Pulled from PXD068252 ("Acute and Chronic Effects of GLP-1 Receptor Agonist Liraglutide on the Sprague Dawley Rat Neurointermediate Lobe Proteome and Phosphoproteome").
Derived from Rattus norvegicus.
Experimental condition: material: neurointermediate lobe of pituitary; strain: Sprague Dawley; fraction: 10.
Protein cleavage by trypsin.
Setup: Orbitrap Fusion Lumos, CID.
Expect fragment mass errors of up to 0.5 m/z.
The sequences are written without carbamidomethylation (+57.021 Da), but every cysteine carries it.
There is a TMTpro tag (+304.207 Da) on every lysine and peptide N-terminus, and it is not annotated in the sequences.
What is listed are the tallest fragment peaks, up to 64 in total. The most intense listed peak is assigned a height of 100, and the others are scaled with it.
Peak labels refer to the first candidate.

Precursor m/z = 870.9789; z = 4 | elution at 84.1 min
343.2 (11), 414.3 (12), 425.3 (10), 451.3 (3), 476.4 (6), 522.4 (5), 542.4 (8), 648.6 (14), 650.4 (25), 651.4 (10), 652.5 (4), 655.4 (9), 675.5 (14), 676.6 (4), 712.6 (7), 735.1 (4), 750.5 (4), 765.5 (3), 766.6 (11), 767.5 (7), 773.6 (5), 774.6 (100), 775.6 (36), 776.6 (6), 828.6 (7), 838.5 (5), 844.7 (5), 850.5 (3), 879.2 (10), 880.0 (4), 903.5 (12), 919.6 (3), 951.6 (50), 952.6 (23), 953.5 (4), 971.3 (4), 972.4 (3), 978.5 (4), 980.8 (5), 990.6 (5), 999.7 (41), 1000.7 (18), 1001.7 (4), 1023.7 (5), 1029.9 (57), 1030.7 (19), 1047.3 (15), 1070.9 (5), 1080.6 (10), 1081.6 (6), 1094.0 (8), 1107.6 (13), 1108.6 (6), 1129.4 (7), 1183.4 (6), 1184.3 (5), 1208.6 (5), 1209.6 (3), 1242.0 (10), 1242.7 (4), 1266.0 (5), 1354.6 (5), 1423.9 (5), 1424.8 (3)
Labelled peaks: 343.2 y3+ +PAR | 414.3 y4+ +A | 542.4 y5+ +Q | 655.4 y6+ +I | 951.6 y9+ +PAQ | 476.4 y9++ | 1080.6 y10+ +E | 1208.6 y11+ +Q | 1029.9 y21++ | 1094.0 y22++ +Q | 1242.0 y25++ +PQA | 675.5 b4+ | 774.6 b5+ +V | 999.7 b7+ +PQ | 648.6 b10++ +PQA | 1423.9 b11+ +Q | 765.5 y7-H2O+ | 850.5 y17-H2O++ | 676.6 b4+ 13C | 775.6 b5+ 13C | 952.6 y9+ 13C | 1000.7 b7+ 13C | 1081.6 y10+ 13C | 1209.6 y11+ 13C | 1424.8 b11+ 13C
Assignment: TAVVVPQPQAQPATAPQAAAAQEPAQIQAPAR (0.90)
Modified residues: only the fixed ones | Chemical formula: C146[13C]7H251N43[15N]2O47 | Theoretical neutral mass: 3479.8810 Da | Intensity explained: 63% | Source protein: AP2-associated protein kinase 1 (Aak1, A0A8I6ALS6)